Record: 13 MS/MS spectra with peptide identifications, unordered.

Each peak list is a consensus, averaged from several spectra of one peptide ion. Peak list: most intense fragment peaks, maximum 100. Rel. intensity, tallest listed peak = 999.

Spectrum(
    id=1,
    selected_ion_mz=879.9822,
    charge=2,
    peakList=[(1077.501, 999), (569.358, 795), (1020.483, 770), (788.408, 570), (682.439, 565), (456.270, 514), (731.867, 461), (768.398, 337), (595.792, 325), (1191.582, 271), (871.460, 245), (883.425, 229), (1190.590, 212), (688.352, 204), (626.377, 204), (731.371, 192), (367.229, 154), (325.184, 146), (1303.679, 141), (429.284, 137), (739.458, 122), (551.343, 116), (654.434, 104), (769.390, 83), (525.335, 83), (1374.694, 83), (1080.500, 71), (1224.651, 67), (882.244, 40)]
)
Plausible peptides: {"IAISALLGHDSYLVMR": "99%"}
Residues whose order the peaks leave open: I1-I3, S11-R16
Peak identities: b4-H2O 367.229 | b5 456.270 | b6-H2O 551.343 | b6 569.358 | y10++ 595.792 | b7 682.439 | y13++ 731.371 | b8 739.458 | y6 768.398 | y6 iso1 769.390 | parent-NH3++ 871.460 | y7 883.425 | y8 1020.483 | y9 1077.501 | y10 1190.590 | y10 iso1 1191.582 | y11 1303.679 | y12 1374.694

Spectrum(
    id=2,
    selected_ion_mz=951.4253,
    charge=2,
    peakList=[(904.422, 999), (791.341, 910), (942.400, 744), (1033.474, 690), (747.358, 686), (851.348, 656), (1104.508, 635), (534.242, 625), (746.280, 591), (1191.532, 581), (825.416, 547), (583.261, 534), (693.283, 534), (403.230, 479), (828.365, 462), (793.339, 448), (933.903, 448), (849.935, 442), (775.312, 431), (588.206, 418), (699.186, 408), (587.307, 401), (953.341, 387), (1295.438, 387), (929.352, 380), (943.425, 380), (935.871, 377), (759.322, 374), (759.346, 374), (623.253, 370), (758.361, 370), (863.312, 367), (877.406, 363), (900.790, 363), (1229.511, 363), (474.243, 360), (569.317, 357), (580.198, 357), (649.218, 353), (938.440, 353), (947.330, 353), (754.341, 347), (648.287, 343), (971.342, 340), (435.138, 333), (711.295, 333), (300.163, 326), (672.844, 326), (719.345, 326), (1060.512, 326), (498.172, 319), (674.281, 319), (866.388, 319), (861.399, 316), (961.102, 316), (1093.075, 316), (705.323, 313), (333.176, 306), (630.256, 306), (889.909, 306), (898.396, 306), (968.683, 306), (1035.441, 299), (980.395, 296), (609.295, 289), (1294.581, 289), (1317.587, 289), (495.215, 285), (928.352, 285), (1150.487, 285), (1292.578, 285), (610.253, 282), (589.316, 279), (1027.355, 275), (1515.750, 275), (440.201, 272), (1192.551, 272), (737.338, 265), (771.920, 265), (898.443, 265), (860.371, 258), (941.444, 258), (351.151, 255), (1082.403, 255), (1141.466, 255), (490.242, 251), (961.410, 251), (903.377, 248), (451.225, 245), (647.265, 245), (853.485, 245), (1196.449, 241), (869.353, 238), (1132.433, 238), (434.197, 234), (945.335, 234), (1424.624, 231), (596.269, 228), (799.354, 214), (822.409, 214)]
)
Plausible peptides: {"LDSYMTSAELDEGSVER": "90%"}
Residues whose order the peaks leave open: L1-M5, D11-G13, V15-R17
Peak identities: y3 403.230 | y4 490.242 | y11++ 596.269 | b5 610.253 | b6-H2O 693.283 | b6 711.295 | y7 791.341 | y15-H2O++ 828.365 | b8-H2O 851.348 | b8 869.353 | y8 904.422 | parent-H2O++ 942.400 | b9-H2O 980.395 | y9 1033.474 | y10 1104.508 | y11 1191.532 | y11 iso1 1192.551 | y12 1292.578

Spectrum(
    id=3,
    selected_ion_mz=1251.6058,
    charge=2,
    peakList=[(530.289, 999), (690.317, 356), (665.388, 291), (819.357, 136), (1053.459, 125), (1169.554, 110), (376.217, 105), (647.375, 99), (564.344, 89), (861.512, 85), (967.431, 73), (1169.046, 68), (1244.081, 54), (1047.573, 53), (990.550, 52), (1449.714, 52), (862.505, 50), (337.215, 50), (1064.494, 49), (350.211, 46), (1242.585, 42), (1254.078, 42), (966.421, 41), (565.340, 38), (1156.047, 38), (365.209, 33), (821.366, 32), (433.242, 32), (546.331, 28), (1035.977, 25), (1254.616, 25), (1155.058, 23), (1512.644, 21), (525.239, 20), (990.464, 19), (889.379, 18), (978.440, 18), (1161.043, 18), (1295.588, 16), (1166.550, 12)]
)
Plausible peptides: {"HVITLTPVEGC(+57.02)EISFEC(+57.02)PGPLF": "99%"}
Residues whose order the peaks leave open: H1-I3, T4-L5, P7-V8, P20-L21
Peak identities: b3 350.211 | int. PGPL 365.209 | y3 376.217 | y4 433.242 | y5 530.289 | b5-H2O 546.331 | b5 564.344 | b5 iso1 565.340 | b6-H2O 647.375 | b6 665.388 | y6 690.317 | y7 819.357 | b8 861.512 | b8 iso1 862.505 | y8 966.421 | b9 990.550 | b10 1047.573 | y9 1053.459 | y10 1166.550 | b21++ 1169.046 | b21++ iso1 1169.554 | parent-H2O++ 1242.585 | y11 1295.588 | b13 1449.714 | y13 1512.644

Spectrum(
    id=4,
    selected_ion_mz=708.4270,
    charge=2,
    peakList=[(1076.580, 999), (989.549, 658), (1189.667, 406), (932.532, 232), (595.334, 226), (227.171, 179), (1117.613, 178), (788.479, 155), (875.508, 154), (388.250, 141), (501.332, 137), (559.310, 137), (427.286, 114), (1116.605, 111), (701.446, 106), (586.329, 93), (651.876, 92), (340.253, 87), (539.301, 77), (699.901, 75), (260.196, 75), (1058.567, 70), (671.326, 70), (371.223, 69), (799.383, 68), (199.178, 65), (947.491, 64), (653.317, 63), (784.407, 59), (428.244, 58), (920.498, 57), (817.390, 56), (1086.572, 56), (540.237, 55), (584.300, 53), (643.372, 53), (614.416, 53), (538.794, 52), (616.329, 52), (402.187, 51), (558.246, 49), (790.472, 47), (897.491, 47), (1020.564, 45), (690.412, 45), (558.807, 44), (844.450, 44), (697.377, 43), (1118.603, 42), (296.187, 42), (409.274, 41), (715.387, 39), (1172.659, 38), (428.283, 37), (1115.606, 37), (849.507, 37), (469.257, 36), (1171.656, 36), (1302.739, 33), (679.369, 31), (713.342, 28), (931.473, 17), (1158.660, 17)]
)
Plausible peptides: {"ILLSGGSSSILQLK": "99%"}
Residues whose order the peaks leave open: L13-K14
Peak identities: a2 199.178 | b2 227.171 | y2 260.196 | b3 340.253 | y3-NH3 371.223 | y3 388.250 | b4-H2O 409.274 | b4 427.286 | b4 iso1 428.283 | y4 501.332 | y11++ 538.794 | y12-H2O++ 586.329 | y12++ 595.334 | y5 614.416 | y13++ 651.876 | b8-H2O 697.377 | parent-NH3++ 699.901 | y6 701.446 | b8 715.387 | b9-H2O 784.407 | y7 788.479 | y8 875.508 | b10-H2O 897.491 | y9 932.532 | y10 989.549 | y11-H2O 1058.567 | y11 1076.580 | y12-H2O 1171.656 | y12-H2O iso1 1172.659 | y12 1189.667 | y13 1302.739

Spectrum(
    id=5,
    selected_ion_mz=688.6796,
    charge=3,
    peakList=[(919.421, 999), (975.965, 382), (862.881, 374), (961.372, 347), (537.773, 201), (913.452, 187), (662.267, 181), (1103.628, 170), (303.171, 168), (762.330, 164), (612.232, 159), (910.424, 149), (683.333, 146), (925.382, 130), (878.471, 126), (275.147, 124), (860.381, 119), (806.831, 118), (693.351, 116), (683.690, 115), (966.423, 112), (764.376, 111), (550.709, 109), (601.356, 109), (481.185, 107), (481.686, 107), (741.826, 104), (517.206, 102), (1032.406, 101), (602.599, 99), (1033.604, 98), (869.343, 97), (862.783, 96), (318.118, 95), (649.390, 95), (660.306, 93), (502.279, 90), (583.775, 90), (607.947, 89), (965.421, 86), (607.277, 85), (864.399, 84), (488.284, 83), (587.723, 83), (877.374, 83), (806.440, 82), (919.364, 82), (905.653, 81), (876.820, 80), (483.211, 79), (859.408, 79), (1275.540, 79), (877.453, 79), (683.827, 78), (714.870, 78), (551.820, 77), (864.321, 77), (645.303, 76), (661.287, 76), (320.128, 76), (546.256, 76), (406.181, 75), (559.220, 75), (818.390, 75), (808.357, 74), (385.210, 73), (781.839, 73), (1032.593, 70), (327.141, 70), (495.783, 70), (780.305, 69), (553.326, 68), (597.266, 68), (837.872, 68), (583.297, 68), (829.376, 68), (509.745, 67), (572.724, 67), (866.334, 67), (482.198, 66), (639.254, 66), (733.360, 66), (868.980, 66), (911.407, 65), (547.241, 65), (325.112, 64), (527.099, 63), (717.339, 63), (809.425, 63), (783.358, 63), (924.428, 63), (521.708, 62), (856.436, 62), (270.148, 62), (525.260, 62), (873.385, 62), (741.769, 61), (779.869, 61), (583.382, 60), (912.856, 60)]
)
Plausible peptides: {"ILLLEAHLEAPSDDEDQR": "99%"}
Residues whose order the peaks leave open: L4-E5, A6-E9, S12-D13, E15-D16, Q17-R18
Peak identities: y2 303.171 | y8++ 481.185 | y8++ iso1 481.686 | y4 547.241 | y10-NH3++ 572.724 | y5 662.267 | y13++ 741.826 | y15++ 862.881 | y7 864.321 | y16-H2O++ 910.424 | y16++ 919.421 | y8 961.372 | y17++ 975.965 | y9 1032.406 | b9 1032.593 | b10 1103.628

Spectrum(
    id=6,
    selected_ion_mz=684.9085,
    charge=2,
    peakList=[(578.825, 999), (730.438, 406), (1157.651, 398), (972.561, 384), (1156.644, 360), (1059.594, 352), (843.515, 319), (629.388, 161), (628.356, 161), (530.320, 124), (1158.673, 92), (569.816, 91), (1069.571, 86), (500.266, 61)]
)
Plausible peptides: {"IVPSEITVELIR": "99%"}
Residues whose order the peaks leave open: E9-R12
Peak identities: y4 530.320 | y10-H2O++ 569.816 | y10++ 578.825 | y11++ 628.356 | y5 629.388 | y6 730.438 | y7 843.515 | y8 972.561 | y9 1059.594 | y10 1156.644 | y10 iso1 1157.651 | y10 iso2 1158.673

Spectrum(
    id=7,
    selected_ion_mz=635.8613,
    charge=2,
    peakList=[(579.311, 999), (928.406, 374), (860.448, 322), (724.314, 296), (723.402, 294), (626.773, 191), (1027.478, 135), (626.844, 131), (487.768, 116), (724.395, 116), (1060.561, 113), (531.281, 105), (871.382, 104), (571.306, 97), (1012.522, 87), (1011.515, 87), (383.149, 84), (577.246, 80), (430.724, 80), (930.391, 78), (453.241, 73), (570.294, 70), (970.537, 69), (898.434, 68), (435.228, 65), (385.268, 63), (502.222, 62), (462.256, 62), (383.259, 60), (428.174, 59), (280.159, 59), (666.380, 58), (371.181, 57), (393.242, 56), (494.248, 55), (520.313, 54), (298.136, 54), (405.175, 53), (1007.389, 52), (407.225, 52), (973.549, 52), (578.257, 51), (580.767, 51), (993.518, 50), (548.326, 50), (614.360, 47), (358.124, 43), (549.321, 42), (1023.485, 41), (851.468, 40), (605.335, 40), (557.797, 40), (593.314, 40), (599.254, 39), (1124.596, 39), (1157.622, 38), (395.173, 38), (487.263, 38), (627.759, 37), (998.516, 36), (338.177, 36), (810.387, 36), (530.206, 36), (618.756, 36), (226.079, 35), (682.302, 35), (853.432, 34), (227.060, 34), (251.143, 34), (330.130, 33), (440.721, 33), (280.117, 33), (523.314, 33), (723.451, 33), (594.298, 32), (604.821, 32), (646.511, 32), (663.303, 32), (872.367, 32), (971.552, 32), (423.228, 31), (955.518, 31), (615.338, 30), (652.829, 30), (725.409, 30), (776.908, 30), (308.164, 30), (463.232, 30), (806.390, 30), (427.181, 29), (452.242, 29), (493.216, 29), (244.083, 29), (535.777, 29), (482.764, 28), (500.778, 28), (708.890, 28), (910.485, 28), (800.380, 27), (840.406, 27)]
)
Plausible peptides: {"IPSIHGFTTGLK": "99%"}
Residues whose order the peaks leave open: F7-T8, T9-G10
Peak identities: b3-H2O 280.159 | int. IHG 308.164 | int. SIH 338.177 | b4-H2O 393.242 | y8++ 430.724 | int. PSIH 435.228 | y9++ 487.263 | a5 520.313 | b5 548.326 | y11-H2O++ 570.294 | y11++ 579.311 | b6 605.335 | parent-H2O++ 626.844 | y6 666.380 | y7 723.402 | y7 iso1 724.395 | y7 iso2 725.409 | b8 853.432 | y8 860.448 | y9-H2O 955.518 | y9 973.549 | b10-H2O 993.518 | b10 1011.515 | b10 iso1 1012.522 | y10 1060.561 | b11 1124.596 | y11 1157.622

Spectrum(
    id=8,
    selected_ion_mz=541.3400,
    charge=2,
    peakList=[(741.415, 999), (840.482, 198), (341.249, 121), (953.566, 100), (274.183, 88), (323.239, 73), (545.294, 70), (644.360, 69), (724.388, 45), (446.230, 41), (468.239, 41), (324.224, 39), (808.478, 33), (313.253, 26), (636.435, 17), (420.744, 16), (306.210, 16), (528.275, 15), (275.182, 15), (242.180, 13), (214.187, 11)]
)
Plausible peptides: {"KLVPVVGDVR": "99%"}
Residues whose order the peaks leave open: G7-D8, V9-R10
Peak identities: a2 214.187 | b2 242.180 | y2 274.183 | y2 iso1 275.182 | a3 313.253 | b3-H2O 323.239 | b3-NH3 324.224 | b3 341.249 | y8++ 420.744 | y4 446.230 | int. PVVGD 468.239 | y5-NH3 528.275 | y5 545.294 | b6 636.435 | y6 644.360 | y7-NH3 724.388 | y7 741.415 | b8 808.478 | y8 840.482 | y9 953.566

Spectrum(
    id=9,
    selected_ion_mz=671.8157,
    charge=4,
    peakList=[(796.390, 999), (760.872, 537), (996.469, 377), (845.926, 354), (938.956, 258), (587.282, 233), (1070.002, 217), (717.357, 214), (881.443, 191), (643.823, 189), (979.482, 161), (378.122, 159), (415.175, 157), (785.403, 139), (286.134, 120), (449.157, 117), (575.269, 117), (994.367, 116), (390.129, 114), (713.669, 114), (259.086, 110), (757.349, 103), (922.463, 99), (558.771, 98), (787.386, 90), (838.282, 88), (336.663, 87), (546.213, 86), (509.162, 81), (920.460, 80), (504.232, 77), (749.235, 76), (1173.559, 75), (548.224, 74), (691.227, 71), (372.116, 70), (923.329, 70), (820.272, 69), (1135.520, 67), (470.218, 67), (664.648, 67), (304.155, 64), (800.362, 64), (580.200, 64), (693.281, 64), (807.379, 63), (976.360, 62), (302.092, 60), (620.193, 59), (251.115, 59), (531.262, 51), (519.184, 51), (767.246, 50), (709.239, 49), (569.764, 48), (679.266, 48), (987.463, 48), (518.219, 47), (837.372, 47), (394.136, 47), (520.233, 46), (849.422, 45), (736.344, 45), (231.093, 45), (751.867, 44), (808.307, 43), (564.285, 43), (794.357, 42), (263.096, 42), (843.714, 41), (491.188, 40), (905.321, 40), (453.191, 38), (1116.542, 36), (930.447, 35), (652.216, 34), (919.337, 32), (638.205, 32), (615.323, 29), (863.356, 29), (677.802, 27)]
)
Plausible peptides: {"GVEEMFDDAVASFIGHGHLPAAEER": "99%"}
Residues whose order the peaks leave open: G1-E3, A22-E23
Peak identities: int. EE-CO 231.093 | int. EE 259.086 | int. FD 263.096 | b3 286.134 | int. DDA 302.092 | y2 304.155 | y6++ 336.663 | int. EEM-H2O 372.116 | int. FDD 378.122 | int. EEM 390.129 | int. MFD 394.136 | b4 415.175 | int. FDDA 449.157 | y4 504.232 | int. MFDD 509.162 | a5 518.219 | y15+++ 531.262 | b5 546.213 | y10++ 558.771 | y16+++ 564.285 | y5 575.269 | y11++ 587.282 | y12++ 643.823 | y19+++ 664.648 | b6 693.281 | y20+++ 713.669 | y13++ 717.357 | y14-H2O++ 751.867 | y21+++ 757.349 | y14++ 760.872 | y7 785.403 | y15-H2O++ 787.386 | b23+++ 794.357 | y15++ 796.390 | y22+++ 800.362 | b7 808.307 | b24+++ 837.372 | y16++ 845.926 | y17++ 881.443 | b8-H2O 905.321 | y8 922.463 | b8 923.329 | y18-NH3++ 930.447 | y18++ 938.956 | b9-H2O 976.360 | y9 979.482 | y19-H2O++ 987.463 | b9 994.367 | y19++ 996.469 | y20++ 1070.002 | y10 1116.542 | y21++ 1135.520 | y11 1173.559

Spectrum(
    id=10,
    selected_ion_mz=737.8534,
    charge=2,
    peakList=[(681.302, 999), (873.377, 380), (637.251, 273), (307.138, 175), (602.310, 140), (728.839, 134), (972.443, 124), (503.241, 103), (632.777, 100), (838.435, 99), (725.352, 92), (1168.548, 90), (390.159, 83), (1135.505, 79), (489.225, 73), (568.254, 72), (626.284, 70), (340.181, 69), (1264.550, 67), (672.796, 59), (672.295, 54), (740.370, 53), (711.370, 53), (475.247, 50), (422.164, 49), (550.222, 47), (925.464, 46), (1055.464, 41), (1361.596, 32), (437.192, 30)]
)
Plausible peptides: {"IPEYVHVSQDC(+57.02)K": "99%"}
Residues whose order the peaks leave open: H6-V7, C11-K12
Peak identities: y2 307.138 | b3 340.181 | int. PEY 390.159 | y3 422.164 | y7++ 437.192 | a4 475.247 | int. PEYV 489.225 | b4 503.241 | y4 550.222 | y9++ 568.254 | b5 602.310 | int. PEYVH 626.284 | y10++ 632.777 | y5 637.251 | y11-H2O++ 672.295 | y11-H2O++ iso1 672.796 | y11++ 681.302 | int. PEYVHV 725.352 | parent-H2O++ 728.839 | b7 838.435 | y7 873.377 | b8 925.464 | y8 972.443 | y9 1135.505 | b10 1168.548 | y10 1264.550 | y11 1361.596

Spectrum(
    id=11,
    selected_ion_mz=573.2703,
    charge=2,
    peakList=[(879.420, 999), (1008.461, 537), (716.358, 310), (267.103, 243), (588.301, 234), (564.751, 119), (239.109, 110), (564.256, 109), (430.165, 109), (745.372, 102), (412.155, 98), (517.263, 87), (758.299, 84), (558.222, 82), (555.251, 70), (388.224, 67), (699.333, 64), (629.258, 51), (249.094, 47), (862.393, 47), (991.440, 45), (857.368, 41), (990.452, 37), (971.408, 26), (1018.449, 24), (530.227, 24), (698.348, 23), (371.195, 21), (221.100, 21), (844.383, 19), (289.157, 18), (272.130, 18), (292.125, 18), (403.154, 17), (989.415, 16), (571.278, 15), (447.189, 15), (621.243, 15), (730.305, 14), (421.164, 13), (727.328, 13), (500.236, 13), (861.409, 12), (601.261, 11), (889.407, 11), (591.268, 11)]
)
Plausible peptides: {"HEYQAEVNR": "99%"}
Residues whose order the peaks leave open: none
Peak identities: a2 239.109 | b2-H2O 249.094 | b2 267.103 | y2-NH3 272.130 | y2 289.157 | int. YQ 292.125 | y3-NH3 371.195 | y3 388.224 | int. EYQ-H2O 403.154 | b3-H2O 412.155 | int. EYQ 421.164 | b3 430.165 | y4-NH3 500.236 | y4 517.263 | a4 530.227 | b4 558.222 | parent-H2O++ 564.256 | parent-NH3++ 564.751 | y5-NH3 571.278 | y5 588.301 | a5 601.261 | b5 629.258 | y6-H2O 698.348 | y6-NH3 699.333 | y6 716.358 | a6 730.305 | b6 758.299 | b7 857.368 | y7-H2O 861.409 | y7-NH3 862.393 | y7 879.420 | b8 971.408 | y8-H2O 990.452 | y8-NH3 991.440 | y8 1008.461

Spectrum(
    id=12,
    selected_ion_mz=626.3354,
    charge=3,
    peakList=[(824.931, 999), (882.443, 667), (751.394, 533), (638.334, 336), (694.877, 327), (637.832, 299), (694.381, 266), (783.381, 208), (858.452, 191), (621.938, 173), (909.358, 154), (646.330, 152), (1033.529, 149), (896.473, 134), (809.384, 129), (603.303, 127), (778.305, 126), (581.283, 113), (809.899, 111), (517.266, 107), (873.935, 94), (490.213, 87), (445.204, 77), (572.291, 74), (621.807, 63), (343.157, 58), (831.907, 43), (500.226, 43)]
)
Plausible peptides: {"LDFNLLQHLHQEELK": "99%"}
Residues whose order the peaks leave open: Q11-E13, L14-K15
Peak identities: b4 490.213 | int. QEEL 500.226 | y8++ 517.266 | y9-H2O++ 572.291 | y9++ 581.283 | b5 603.303 | y10++ 637.832 | y10++ iso1 638.334 | y5 646.330 | y11++ 694.381 | y11++ iso1 694.877 | y12++ 751.394 | y6 783.381 | b13++ 809.384 | b13++ iso1 809.899 | y13++ 824.931 | y14-NH3++ 873.935 | y14++ 882.443 | y7 896.473 | y8 1033.529

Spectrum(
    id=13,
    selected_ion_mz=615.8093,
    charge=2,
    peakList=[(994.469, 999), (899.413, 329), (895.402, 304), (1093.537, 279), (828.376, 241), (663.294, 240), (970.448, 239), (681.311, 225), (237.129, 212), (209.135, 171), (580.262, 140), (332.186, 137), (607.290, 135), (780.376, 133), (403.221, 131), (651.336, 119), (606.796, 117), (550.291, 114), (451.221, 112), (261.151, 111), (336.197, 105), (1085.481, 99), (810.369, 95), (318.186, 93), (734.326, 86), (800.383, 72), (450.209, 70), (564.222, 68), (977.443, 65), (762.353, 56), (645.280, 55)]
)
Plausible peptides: {"HVVDETFAANK": "99%"}
Residues whose order the peaks leave open: N10-K11
Peak identities: a2 209.135 | b2 237.129 | y2 261.151 | b3-H2O 318.186 | y3 332.186 | b3 336.197 | y4 403.221 | b8++ 450.209 | b4 451.221 | y5 550.291 | b5 580.262 | parent-H2O++ 606.796 | parent-NH3++ 607.290 | y6 651.336 | b6-H2O 663.294 | b6 681.311 | y7 780.376 | a7 800.383 | b7-H2O 810.369 | b7 828.376 | y8 895.402 | b8 899.413 | b9 970.448 | y9-NH3 977.443 | y9 994.469 | y10 1093.537

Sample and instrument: Sample origin: Zea mays. The method of fragmentation was CID.